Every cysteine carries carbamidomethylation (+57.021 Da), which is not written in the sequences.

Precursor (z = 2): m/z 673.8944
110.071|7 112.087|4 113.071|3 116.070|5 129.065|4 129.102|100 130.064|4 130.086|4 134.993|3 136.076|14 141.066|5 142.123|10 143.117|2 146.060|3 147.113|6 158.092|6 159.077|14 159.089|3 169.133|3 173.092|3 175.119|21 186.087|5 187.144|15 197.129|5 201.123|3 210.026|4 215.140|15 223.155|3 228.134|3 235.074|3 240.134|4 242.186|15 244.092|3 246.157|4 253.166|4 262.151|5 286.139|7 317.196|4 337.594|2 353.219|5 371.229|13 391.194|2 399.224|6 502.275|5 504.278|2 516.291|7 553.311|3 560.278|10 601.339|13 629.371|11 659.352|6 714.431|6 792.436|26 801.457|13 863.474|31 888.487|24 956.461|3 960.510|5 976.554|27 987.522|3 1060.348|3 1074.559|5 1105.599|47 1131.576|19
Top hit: LKELAYLNAGVR, 99%
PTMs: none
Matched intensity: 37%
Backbone bonds with an ion: 7 of 11
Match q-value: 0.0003
Residues whose order the peaks leave open: L1-K2, N8-V11
Interpreted peaks:
- 175.12: y1+
- 516.29: y5+
- 629.37: y6+
- 792.44: y7+
- 863.47: y8+
- 976.55: y9+
- 1105.60: y10+
- 242.19: b2+
- 371.23: b3+
- 158.09: y1-NH3+
- 353.22: b3-H2O+
- 228.13: int AGV
- 112.09: Imm-R-NH3
- 136.08: Imm-Y

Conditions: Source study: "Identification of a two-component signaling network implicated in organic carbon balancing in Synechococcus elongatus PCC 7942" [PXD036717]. The sample material stems from Synechococcus elongatus PCC 7942 = FACHB-805. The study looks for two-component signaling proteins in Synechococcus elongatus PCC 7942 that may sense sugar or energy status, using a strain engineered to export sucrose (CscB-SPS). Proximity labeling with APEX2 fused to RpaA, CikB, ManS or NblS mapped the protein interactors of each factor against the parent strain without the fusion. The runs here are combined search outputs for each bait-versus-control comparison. The sample: strain: PCC 7942; material: cells; genotype: sucrose export strain (CscB-SPS); extract: streptavidin-enriched biotinylated proteins; comparison: RpaA-APEX2 bait versus parent strain without fusion. Proteolysis was carried out with trypsin. Instrument of acquisition: Q Exactive. These are deconvoluted peaks, so an ion of higher charge, the precursor included, can appear at its 1+ m/z.